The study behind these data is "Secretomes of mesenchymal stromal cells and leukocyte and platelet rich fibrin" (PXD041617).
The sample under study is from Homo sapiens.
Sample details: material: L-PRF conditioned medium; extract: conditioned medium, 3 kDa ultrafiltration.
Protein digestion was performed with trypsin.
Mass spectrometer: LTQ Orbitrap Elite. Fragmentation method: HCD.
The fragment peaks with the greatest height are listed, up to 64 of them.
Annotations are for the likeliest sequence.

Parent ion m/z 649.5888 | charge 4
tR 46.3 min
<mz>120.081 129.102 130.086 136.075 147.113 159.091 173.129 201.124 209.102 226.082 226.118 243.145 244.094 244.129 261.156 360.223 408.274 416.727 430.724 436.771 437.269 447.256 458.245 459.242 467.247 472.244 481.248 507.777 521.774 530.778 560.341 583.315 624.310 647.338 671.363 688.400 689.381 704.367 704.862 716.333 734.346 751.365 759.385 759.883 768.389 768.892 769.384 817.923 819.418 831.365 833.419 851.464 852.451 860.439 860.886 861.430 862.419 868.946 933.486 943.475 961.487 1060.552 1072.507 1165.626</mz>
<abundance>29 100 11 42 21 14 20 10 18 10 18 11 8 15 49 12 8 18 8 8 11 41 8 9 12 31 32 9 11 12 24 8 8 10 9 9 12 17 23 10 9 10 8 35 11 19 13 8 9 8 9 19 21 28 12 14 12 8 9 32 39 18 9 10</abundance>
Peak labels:
129.102,y1-H2O
261.156,y2
136.075,immonium Y
447.256,y4
961.487,b9
759.883,y13-NH3²⁺
481.248,b9²⁺
943.475,b9-H2O
472.244,b9-H2O²⁺
120.081,immonium F
860.439,b8
560.341,y5
147.113,y1
173.129,internal-TV-CO
851.464,y7
768.892,y13²⁺ M+1
1060.552,b10
209.102,internal-AH
704.367,y12²⁺
244.129,y2-NH3
360.223,y3
530.778,b10²⁺
521.774,b10-H2O²⁺
130.086,y1-NH3
243.145,y2-H2O
768.389,y13²⁺
226.082,internal-NE-H2O
201.124,internal-TV
647.338,y11²⁺
671.363,y6-NH3
933.486,y16-NH3²⁺
688.400,y6
244.094,internal-NE
817.923,y14²⁺
759.385,y13-H2O²⁺
430.724,b8²⁺
Candidate: VKAHYGGFTVQNEANKYQISVNK [very high]
PTMs: none
Chemical formula: C116H179N33O35
Calculated mass: 2594.3241 Da
Backbone bonds with an ion: 12 of 22
Protein: Fibrinogen beta chain (FGB, P02675)
Measured neutral mass: 2594.326 Da